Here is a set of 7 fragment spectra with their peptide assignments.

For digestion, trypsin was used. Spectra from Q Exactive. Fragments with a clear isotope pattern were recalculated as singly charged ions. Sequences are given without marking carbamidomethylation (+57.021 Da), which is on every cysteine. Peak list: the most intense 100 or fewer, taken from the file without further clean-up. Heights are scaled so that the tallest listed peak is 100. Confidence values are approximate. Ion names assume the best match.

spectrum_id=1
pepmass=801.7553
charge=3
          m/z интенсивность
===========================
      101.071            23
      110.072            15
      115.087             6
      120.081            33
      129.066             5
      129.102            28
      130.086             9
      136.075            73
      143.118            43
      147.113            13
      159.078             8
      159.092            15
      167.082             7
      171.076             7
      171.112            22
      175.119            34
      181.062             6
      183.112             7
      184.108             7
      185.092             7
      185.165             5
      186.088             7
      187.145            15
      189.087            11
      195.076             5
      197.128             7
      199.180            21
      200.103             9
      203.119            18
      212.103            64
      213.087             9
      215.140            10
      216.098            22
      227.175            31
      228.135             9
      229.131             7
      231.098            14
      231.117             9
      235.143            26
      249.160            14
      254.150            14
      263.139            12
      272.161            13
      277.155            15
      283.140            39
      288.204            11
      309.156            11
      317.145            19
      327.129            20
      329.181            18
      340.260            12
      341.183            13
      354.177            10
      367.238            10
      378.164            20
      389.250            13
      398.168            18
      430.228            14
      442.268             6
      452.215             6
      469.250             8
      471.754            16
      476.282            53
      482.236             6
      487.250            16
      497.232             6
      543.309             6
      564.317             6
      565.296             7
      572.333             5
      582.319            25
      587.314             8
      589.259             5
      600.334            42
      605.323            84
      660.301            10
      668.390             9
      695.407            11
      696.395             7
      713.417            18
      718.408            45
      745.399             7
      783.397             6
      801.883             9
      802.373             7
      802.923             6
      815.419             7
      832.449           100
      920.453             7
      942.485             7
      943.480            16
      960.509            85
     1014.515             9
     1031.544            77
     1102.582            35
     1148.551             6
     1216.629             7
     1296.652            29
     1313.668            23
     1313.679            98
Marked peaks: {"175.119": "y1 +R", "288.204": "y2 +L", "389.250": "y3 +T", "476.282": "y4 +S", "605.323": "y5 +E", "718.408": "y6 +L", "832.449": "y7 +N", "960.509": "y8 +Q", "1031.544": "y9 +A", "1102.582": "y10 +A", "1216.629": "y11 +N", "1313.679": "y12 +P", "171.112": "b2 +GI", "272.161": "b3 +T", "487.250": "b5 +SQ", "600.334": "b6 +L", "713.417": "b7 +I", "587.314": "y5-18", "815.419": "y7-17", "943.480": "y8-17", "471.754": "y8-18(2+)", "1014.515": "y9-17", "1296.652": "y12-17", "254.150": "b3-18", "341.183": "b4-18", "582.319": "b6-18", "695.407": "b7-18", "696.395": "b7-17", "143.118": "a2", "171.076": "internal TS-18", "184.108": "internal PN-28", "185.092": "internal DP-28", "186.088": "internal NA", "187.145": "internal IT-28", "189.087": "internal TS", "197.128": "internal IT-18", "199.180": "internal LI-28", "200.103": "internal AQ", "212.103": "internal PN", "213.087": "internal DP", "215.140": "internal IT", "216.098": "internal SQ", "227.175": "internal LI", "228.135": "internal NL", "235.143": "internal YV-28", "249.160": "internal IY-28", "263.139": "internal YV", "277.155": "internal IY", "283.140": "internal PNA", "317.145": "internal TSQ", "327.129": "internal DPN", "329.181": "internal SQL", "354.177": "internal PNAA", "378.164": "internal YVD", "398.168": "internal DPNA", "430.228": "internal ITSQ", "442.268": "internal SQLI", "482.236": "internal PNAAQ", "101.071": "immonium Q", "136.075": "immonium Y"}
First choice: GITSQLIYVDPNAAQNLESTLR
Est. probability: 0.99
Mass error: -0.0 ppm
Measured neutral mass: 2402.244 Da

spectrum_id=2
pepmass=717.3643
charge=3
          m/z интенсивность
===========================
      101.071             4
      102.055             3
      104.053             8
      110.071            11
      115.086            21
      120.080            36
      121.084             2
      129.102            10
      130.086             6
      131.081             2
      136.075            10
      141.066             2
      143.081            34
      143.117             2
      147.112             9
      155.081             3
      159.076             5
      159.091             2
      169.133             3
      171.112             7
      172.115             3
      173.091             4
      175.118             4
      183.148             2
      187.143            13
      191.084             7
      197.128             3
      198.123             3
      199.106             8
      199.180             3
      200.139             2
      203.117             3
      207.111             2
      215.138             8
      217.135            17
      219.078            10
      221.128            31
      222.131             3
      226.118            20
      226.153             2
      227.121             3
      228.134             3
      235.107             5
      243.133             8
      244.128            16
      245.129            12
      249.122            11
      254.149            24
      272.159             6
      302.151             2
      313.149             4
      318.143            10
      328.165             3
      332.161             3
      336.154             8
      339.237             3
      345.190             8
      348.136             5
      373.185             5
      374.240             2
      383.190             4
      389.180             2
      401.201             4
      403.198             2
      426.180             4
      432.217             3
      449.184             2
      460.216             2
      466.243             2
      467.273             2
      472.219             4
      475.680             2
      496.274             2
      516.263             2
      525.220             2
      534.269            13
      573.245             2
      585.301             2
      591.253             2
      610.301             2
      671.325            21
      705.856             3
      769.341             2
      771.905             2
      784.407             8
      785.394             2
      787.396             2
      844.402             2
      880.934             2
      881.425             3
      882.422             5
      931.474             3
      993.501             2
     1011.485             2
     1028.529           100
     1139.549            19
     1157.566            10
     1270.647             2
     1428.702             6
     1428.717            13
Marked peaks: {"147.112": "y1 +K", "374.240": "y3 +NL", "534.269": "y4 +C", "671.325": "y5 +H", "784.407": "y6 +L", "931.474": "y7 +F", "466.243": "y7(2+)", "1028.529": "y8 +P", "1157.566": "y9 +E", "1270.647": "y10 +I", "1428.717": "y12 +GT", "143.081": "b2 +AA", "244.128": "b3 +T", "993.501": "b10", "129.102": "y1-18", "130.086": "y1-17", "1011.485": "y8-17", "1139.549": "y9-18", "705.856": "y12-18(2+)", "226.118": "b3-18", "373.185": "b4-18", "460.216": "b5-18", "591.253": "b6-18", "115.086": "a2", "131.081": "internal GT-28", "141.066": "internal GT-18", "143.117": "internal IG-28", "155.081": "internal AT-18", "159.076": "internal GT", "171.112": "internal IG", "173.091": "internal AT", "187.143": "internal TI-28", "191.084": "internal SM-28", "197.128": "internal TI-18", "200.139": "internal NL-28", "207.111": "internal FS-28", "215.138": "internal TI", "217.135": "internal MI-28", "219.078": "internal SM", "221.128": "internal TF-28", "228.134": "internal NL", "235.107": "internal FS", "243.133": "internal IE", "245.129": "internal MI", "249.122": "internal TF", "254.149": "internal IGT-18", "272.159": "internal IGT", "302.151": "internal MIG", "318.143": "internal TFS-18", "332.161": "internal SMI", "336.154": "internal TFS", "389.180": "internal SMIG", "401.201": "internal GTIE", "403.198": "internal MIGT", "525.220": "internal LHCN", "769.341": "internal PFLHCN", "102.055": "immonium E", "104.053": "immonium M", "110.071": "immonium H", "120.080": "immonium F", "121.084": "immonium F+i", "222.131": "internal TF-28+i", "227.121": "b3-18+i"}
First choice: AATFSMIGTIEPFLHCNLK
Est. probability: 0.99
Mass error: +0.5 ppm
Measured neutral mass: 2149.071 Da

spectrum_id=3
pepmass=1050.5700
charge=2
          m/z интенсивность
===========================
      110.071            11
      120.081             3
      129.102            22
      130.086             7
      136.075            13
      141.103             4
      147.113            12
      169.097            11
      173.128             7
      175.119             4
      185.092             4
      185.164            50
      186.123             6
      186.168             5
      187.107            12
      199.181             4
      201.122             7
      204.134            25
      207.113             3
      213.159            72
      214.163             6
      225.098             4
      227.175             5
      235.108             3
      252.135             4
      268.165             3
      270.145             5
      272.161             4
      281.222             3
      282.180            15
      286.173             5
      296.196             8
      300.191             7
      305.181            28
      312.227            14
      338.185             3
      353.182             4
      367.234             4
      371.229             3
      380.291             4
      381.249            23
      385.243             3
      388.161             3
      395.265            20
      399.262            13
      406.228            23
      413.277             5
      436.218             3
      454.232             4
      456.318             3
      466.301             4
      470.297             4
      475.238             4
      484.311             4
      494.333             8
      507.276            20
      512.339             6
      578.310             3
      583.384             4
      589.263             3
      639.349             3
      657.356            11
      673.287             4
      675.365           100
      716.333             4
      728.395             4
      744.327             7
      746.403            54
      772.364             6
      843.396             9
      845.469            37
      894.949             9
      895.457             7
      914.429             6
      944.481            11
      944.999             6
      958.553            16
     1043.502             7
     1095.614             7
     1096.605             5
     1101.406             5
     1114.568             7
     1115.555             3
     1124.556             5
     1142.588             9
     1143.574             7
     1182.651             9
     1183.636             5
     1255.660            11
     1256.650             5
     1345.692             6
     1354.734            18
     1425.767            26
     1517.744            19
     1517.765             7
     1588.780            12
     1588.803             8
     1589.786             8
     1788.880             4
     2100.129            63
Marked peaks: {"147.113": "y1 +K", "204.134": "y2 +G", "305.181": "y3 +T", "406.228": "y4 +T", "507.276": "y5 +T", "578.310": "y6 +A", "675.365": "y7 +P", "746.403": "y8 +A", "845.469": "y9 +V", "958.553": "y10 +I", "1095.614": "y11 +H", "1182.651": "y12 +S", "1345.692": "y13 +Y", "1517.765": "y15 +GD", "1588.803": "y16 +A", "894.949": "y18(2+) +SL", "944.481": "y19(2+) +V", "213.159": "b2 +LV", "312.227": "b3 +V", "399.262": "b4 +S", "512.339": "b5 +L", "583.384": "b6 +A", "1142.588": "b11", "1255.660": "b12 +I", "1354.734": "b13 +V", "1425.767": "b14 +A", "129.102": "y1-18", "130.086": "y1-17", "186.123": "y2-18", "187.107": "y2-17", "657.356": "y7-18", "728.395": "y8-18", "381.249": "b4-18", "494.333": "b5-18", "1124.556": "b11-18", "185.164": "a2", "2100.129": "p", "141.103": "internal AP-28", "169.097": "internal AP", "173.128": "internal SL-28", "201.122": "internal SL", "225.098": "internal SH", "252.135": "internal PAT-18", "268.165": "internal VAP", "270.145": "internal PAT", "272.161": "internal SLA", "282.180": "internal VSL-18", "286.173": "internal VVS", "300.191": "internal VSL", "371.229": "internal VSLA", "388.161": "internal YSH", "110.071": "immonium H", "136.075": "immonium Y", "186.168": "a2+i", "214.163": "b2+i", "895.457": "y18(2+)+i"}
First choice: LVVSLAGDYSHIVAPATTTGK
Est. probability: 0.99
Mass error: -0.4 ppm
Measured neutral mass: 2099.125 Da

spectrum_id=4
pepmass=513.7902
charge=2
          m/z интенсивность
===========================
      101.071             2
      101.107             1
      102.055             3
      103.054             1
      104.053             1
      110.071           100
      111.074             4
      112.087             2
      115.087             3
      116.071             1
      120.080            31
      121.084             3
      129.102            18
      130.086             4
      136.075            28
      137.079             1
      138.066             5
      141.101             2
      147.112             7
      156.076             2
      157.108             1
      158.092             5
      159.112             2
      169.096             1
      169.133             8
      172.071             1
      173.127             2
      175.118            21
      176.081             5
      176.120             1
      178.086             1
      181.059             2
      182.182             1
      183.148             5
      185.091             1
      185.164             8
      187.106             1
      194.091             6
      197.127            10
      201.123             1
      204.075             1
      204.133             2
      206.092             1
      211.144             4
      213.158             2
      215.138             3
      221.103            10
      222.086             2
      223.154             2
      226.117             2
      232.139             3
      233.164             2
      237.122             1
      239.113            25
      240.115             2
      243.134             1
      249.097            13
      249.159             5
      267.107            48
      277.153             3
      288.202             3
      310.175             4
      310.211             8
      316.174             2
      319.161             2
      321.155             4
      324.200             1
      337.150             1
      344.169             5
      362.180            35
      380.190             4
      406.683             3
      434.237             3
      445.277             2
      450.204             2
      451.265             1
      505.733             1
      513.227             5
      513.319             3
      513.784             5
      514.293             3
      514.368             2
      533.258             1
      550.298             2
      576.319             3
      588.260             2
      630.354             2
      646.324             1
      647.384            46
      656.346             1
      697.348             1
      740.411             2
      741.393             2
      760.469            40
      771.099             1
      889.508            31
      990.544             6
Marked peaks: {"175.118": "y1 +R", "451.265": "y3 +LY", "647.384": "y5 +PV", "324.200": "y5(2+)", "760.469": "y6 +L", "889.508": "y7 +E", "267.107": "b2 +HE", "380.190": "b3 +L", "576.319": "b5 +PV", "157.108": "y1-18", "158.092": "y1-17", "321.155": "y2-17", "434.237": "y3-17", "630.354": "y5-17", "249.097": "b2-18", "362.180": "b3-18", "239.113": "a2", "513.784": "p(2+)", "169.133": "internal PV-28", "183.148": "internal LP-28", "185.164": "internal VL-28", "197.127": "internal PV", "211.144": "internal LP", "213.158": "internal VL", "215.138": "internal EL-28", "243.134": "internal EL", "249.159": "internal LY-28", "277.153": "internal LY", "310.211": "internal LPV", "102.055": "immonium E", "110.071": "immonium H", "112.087": "immonium R-17", "136.075": "immonium Y", "111.074": "immonium H+i", "137.079": "immonium Y+i", "176.120": "y1+i", "240.115": "a2+i"}
First choice: HELPVLYR
Est. probability: 0.95
Mass error: +0.0 ppm
Measured neutral mass: 1025.566 Da

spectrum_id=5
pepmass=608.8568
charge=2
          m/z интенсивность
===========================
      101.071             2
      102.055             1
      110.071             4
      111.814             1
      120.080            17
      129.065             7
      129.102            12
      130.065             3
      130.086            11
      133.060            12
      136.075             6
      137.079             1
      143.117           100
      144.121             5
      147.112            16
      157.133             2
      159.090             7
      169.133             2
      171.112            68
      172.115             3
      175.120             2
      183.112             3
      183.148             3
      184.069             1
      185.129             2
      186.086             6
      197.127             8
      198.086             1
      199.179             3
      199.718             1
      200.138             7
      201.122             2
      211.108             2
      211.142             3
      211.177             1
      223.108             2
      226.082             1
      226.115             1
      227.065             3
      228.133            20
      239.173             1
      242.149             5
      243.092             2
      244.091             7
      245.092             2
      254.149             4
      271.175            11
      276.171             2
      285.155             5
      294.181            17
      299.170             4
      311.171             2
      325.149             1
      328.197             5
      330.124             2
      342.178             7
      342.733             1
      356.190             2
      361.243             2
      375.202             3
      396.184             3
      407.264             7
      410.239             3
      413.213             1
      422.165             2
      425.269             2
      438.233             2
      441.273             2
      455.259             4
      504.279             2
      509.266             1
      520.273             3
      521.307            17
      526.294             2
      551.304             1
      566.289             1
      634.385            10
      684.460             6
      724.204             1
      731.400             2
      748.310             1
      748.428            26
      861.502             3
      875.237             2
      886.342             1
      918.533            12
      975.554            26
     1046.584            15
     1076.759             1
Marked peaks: {"147.112": "y1 +K", "294.181": "y2 +F", "407.264": "y3 +L", "521.307": "y4 +N", "634.385": "y5 +I", "748.428": "y6 +N", "861.502": "y7 +L", "918.533": "y8 +G", "975.554": "y9 +G", "1046.584": "y10 +A", "171.112": "b2 +GL", "242.149": "b3 +A", "299.170": "b4 +G", "356.190": "b5 +G", "129.102": "y1-18", "130.086": "y1-17", "276.171": "y2-18", "504.279": "y4-17", "731.400": "y6-17", "566.289": "b7-17", "143.117": "a2", "271.175": "a4", "328.197": "a5", "101.071": "internal AG-28", "129.065": "internal AG", "157.133": "internal LA-28", "185.129": "internal LA", "186.086": "internal AGG", "200.138": "internal LN-28", "228.133": "internal LN", "285.155": "internal GLN", "342.178": "internal NIN", "375.202": "internal NLF", "455.259": "internal LNIN", "120.080": "immonium F", "144.121": "a2+i", "172.115": "b2+i"}
First choice: GLAGGLNINLFK
Est. probability: 0.99
Mass error: +1.2 ppm
Measured neutral mass: 1215.699 Da

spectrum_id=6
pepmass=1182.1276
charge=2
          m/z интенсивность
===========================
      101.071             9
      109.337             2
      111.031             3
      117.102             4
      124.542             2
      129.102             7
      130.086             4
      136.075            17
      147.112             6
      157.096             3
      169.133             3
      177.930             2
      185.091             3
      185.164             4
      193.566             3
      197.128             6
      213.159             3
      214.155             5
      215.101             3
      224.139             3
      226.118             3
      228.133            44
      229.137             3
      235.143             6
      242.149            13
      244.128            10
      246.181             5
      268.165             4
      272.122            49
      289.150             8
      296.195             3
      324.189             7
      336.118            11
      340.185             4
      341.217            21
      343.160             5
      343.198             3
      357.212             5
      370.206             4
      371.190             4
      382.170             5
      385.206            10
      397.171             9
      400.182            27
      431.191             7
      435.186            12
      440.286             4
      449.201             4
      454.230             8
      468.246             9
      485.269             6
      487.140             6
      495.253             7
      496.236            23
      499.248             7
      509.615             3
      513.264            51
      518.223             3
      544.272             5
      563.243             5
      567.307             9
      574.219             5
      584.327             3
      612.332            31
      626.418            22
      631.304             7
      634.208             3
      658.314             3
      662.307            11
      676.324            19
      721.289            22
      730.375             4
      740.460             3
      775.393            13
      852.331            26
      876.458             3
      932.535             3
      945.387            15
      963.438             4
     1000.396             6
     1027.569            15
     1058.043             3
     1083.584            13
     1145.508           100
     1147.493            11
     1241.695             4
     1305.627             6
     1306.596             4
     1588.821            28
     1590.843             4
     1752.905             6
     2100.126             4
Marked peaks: {"147.112": "y1 +K", "246.181": "y2 +V", "626.418": "y6", "740.460": "y7 +N", "1027.569": "y10 +SAE", "1241.695": "y12 +TI", "876.458": "y16(2+)", "272.122": "b3 +GDV", "400.182": "b4 +Q", "513.264": "b5 +I", "612.332": "b6 +V", "775.393": "b7 +Y", "129.102": "y1-18", "130.086": "y1-17", "382.170": "b4-18", "495.253": "b5-18", "496.236": "b5-17", "244.128": "a3", "485.269": "a5", "268.165": "internal PVA", "341.217": "internal VQI", "343.160": "internal DVQ", "440.286": "internal VQIV", "449.201": "internal PSYT", "101.071": "immonium Q", "136.075": "immonium Y"}
First choice: GDVQIVYPSYTISAENPVAIVK
Est. probability: 0.99
Mass error: -0.6 ppm
Measured neutral mass: 2362.241 Da

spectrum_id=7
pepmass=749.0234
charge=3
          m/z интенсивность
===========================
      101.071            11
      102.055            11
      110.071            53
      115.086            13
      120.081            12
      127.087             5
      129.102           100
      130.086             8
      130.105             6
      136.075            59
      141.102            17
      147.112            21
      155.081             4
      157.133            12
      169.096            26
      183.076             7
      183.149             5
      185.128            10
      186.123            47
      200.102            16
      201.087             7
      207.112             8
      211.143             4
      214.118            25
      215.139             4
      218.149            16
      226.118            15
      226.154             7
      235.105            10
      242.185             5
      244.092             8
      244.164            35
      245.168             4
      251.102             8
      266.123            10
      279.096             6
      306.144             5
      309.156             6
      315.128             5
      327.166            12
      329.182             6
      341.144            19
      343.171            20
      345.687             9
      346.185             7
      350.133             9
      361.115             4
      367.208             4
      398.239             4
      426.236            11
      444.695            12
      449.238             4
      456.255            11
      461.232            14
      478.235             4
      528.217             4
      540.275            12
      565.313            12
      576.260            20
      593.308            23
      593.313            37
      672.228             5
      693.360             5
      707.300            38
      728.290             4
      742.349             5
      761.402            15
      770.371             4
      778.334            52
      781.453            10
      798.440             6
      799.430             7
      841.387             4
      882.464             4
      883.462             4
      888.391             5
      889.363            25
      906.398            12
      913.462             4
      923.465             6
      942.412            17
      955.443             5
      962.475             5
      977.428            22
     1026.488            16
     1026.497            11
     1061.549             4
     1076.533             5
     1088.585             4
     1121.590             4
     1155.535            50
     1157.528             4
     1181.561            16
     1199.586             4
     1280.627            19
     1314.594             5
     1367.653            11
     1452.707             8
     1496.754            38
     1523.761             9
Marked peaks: {"147.112": "y1 +K", "218.149": "y2 +A", "461.232": "y4 +NE", "576.260": "y5 +D", "707.300": "y6 +M", "778.334": "y7 +A", "906.398": "y8 +Q", "977.428": "y9 +A", "214.118": "b2 +NV", "565.313": "b5 +TIH", "693.360": "b6 +Q", "955.443": "b8 +FD", "478.235": "b8(2+)", "1026.497": "b9 +A", "1155.535": "b10 +E", "129.102": "y1-18", "130.086": "y1-17", "329.182": "y3-18", "888.391": "y8-18", "889.363": "y8-17", "444.695": "y8-18(2+)", "186.123": "a2", "315.128": "internal NEA", "361.115": "internal MDN", "528.217": "internal HQFD", "101.071": "immonium Q", "102.055": "immonium E", "110.071": "immonium H", "120.081": "immonium F", "130.105": "y1-18+i"}
First choice: NVTIHQFDAELAQAMDNEAK
Est. probability: 0.99
Mass error: +0.1 ppm
Measured neutral mass: 2244.048 Da